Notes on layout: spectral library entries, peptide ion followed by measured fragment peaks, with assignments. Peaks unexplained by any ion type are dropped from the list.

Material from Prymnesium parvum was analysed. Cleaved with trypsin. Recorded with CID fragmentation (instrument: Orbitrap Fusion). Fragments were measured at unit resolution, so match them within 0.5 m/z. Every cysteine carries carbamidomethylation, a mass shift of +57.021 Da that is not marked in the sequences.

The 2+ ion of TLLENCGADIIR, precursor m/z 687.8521
'215.2': 23 [b2]
'288.2': 21 [y2]
'300.2': 5 [a3]
'328.2': 17 [b3]
'401.3': 23 [y3]
'402.3': 4 [y3 M+1]
'429.3': 5 [a4]
'439.2': 3 [b4-H2O]
'457.2': 22 [b4]
'458.3': 7 [b4 M+1]
'459.8': 4 [y8++]
'516.3': 39 [y4]
'517.3': 9 [y4 M+1]
'553.3': 3 [b5-H2O]
'554.2': 7 [b5-NH3]
'571.3': 13 [b5]
'580.8': 100 [y10++]
'587.3': 11 [y5]
'644.4': 56 [y6]
'645.4': 17 [y6 M+1]
'678.8': 17 [prec-H2O++]
'713.4': 4 [b6-H2O]
'714.3': 9 [b6-NH3]
'731.4': 10 [b6]
'732.2': 4 [b6 M+1]
'804.4': 31 [y7]
'805.4': 14 [y7 M+1]
'841.5': 4 [b8-H2O]
'842.4': 10 [b8-NH3]
'859.5': 5 [b8]
'918.5': 79 [y8]
'919.5': 23 [y8 M+1]
'957.5': 4 [b9-NH3]
'974.4': 13 [b9]
'1029.5': 4 [y9-H2O]
'1047.6': 62 [y9]
'1048.5': 29 [y9 M+1]
'1070.4': 5 [b10-NH3]
'1087.6': 12 [b10]
'1088.6': 4 [b10 M+1]
'1160.6': 44 [y10]
'1161.5': 23 [y10 M+1]
'1182.6': 4 [b11-H2O]
'1183.7': 6 [b11-NH3]
'1200.6': 13 [b11]
'1201.5': 8 [b11 M+1]
Chance of being right: 99%

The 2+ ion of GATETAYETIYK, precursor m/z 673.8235
'310.2': 8 [y2]
'341.1': 7 [b4-H2O]
'359.1': 4 [b4]
'423.3': 7 [y3]
'442.2': 7 [b5-H2O]
'460.2': 7 [b5]
'506.3': 2 [y4-H2O]
'513.2': 13 [b6-H2O]
'524.3': 16 [y4]
'531.2': 16 [b6]
'609.8': 12 [y10++]
'653.3': 11 [y5]
'664.8': 100 [prec-H2O++]
'694.3': 5 [b7]
'805.3': 3 [b8-H2O]
'816.5': 38 [y6]
'817.5': 5 [y6 M+1]
'823.4': 9 [b8]
'887.5': 24 [y7]
'906.4': 2 [b9-H2O]
'924.4': 6 [b9]
'988.5': 21 [y8]
'1019.5': 7 [b10-H2O]
'1037.5': 6 [b10]
'1117.6': 6 [y9]
'1182.5': 3 [b11-H2O]
'1200.5': 6 [b11]
Chance of being right: 99%

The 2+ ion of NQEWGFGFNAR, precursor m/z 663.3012
'226.1': 14 [b2-NH3]
'243.1': 34 [b2]
'355.2': 7 [b3-NH3]
'360.2': 19 [y3]
'372.2': 37 [b3]
'507.3': 17 [y4]
'541.3': 6 [b4-NH3]
'558.2': 29 [b4]
'564.3': 44 [y5]
'606.2': 8 [y10++]
'615.2': 14 [b5]
'616.4': 6 [b5 M+1]
'654.3': 35 [prec-H2O++]
'711.3': 22 [y6]
'744.4': 5 [b6-H2O]
'745.3': 6 [b6-NH3]
'762.3': 14 [b6]
'768.4': 100 [y7]
'954.4': 76 [y8]
'966.4': 9 [b8]
'1080.4': 6 [b9]
'1083.5': 70 [y9]
Chance of being right: 99%

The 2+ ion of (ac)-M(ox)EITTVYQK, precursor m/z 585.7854
'190.1': 9 [b1]
'404.3': 10 [a3]
'432.2': 18 [b3]
'438.3': 19 [y3]
'576.3': 100 [prec-H2O++]
'638.2': 9 [y5]
'715.4': 13 [b6-H2O]
'739.4': 32 [y6]
'896.5': 8 [b7]
'981.4': 12 [y8]
Chance of being right: 99%

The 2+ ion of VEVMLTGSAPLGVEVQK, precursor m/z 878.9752
'328.2': 7 [b3]
'503.2': 17 [y4]
'572.3': 15 [b5]
'655.4': 8 [b6-H2O]
'659.2': 8 [y6]
'702.3': 10 [a7]
'712.4': 10 [b7-H2O]
'715.4': 8 [y14++]
'730.5': 7 [b7]
'852.5': 10 [y8-NH3]
'869.4': 100 [y8]
'888.3': 9 [b9]
'940.6': 14 [y9]
'1027.5': 13 [y10]
'1084.7': 48 [y11]
'1185.5': 17 [y12]
'1254.7': 13 [b13]
'1281.7': 12 [y13-NH3]
'1298.7': 11 [y13]
'1383.7': 8 [b14]
Chance of being right: 99%